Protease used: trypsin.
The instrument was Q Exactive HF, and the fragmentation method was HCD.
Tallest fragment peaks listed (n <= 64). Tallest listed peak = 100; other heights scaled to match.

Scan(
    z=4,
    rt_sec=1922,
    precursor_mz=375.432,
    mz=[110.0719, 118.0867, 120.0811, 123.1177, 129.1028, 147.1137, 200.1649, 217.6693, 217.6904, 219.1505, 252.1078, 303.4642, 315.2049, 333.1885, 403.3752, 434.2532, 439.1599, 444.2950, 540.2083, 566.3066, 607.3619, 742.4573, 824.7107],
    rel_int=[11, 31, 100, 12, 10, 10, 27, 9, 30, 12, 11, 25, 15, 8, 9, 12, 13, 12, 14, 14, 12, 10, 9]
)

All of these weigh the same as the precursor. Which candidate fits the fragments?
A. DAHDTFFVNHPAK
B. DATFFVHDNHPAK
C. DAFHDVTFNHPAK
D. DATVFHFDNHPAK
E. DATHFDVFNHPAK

A, which is DAHDTFFVNHPAK.

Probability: 99%
Ion assignments: y1 = 147.1137, y3 = 315.2049, y5 = 566.3066, y6²⁺ = 333.1885, b4 = 439.1599, b5 = 540.2083, y1-H2O = 129.1028, y4-H2O = 434.2532, imm(H) = 110.0719, imm(F) = 120.0811